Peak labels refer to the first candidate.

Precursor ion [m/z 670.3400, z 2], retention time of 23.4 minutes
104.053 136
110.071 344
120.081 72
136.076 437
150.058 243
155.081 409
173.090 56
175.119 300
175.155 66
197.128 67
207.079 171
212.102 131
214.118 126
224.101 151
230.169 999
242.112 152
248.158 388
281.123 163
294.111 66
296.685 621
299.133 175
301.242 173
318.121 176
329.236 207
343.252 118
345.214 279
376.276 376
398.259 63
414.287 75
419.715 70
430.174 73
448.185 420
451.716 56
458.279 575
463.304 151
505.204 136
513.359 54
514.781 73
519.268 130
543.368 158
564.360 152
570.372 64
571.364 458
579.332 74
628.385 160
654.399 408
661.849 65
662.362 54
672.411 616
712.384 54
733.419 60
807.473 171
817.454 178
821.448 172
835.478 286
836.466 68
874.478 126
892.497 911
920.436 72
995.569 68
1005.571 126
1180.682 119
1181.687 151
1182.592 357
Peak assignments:
* 150.06 = y1 +M
* 207.08 = y2 +G
* 294.11 = y3 +S
* 448.19 = y5 +PG
* 505.20 = y6 +G
* 329.24 = b1 +[TMT6plex]-V
* 458.28 = b2 +E
* 571.36 = b3 +I
* 672.41 = b4 +T
* 835.48 = b5 +Y
* 892.50 = b6 +G
* 430.17 = y5-H2O
* 654.40 = b4-H2O
* 874.48 = b6-H2O
* 301.24 = a1
* 543.37 = a3
* 155.08 = internal-GP
* 212.10 = internal-GPG
* 224.10 = internal-PGS-H2O
* 242.11 = internal-PGS
* 299.13 = internal-GPGS
* 104.05 = immonium M
* 136.08 = immonium Y
* 230.17 = tag ion
Match: [TMT6plex]-VEITYGPGSGM (confidence 0.99)
Elemental formula: C56[13C]4H95N12[15N]O19S
Monoisotopic mass: 1338.6692 Da
Explained intensity: 56%
Bonds covered: 9 of 10
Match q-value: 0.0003
Precursor neutral mass: 1338.665 Da
Residues whose order the peaks leave open: P7-G8

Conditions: The sample comes from Qipengyuania flava. Cells lysed in 8 M urea with sonication, reduced, alkylated and digested with trypsin; TMT labelled; high-pH reversed-phase fractionation into 18 fractions; nanoLC-MS/MS on a Q Exactive Plus with an EASY-nLC 1000. The sample: strain: 21-3; genome: CP032228; material: cells; genotype: wild type; medium: 2216E marine broth in artificial seawater. Enzyme used for proteolysis: trypsin. Instrument used: Q Exactive Plus. Fragmentation used: HCD.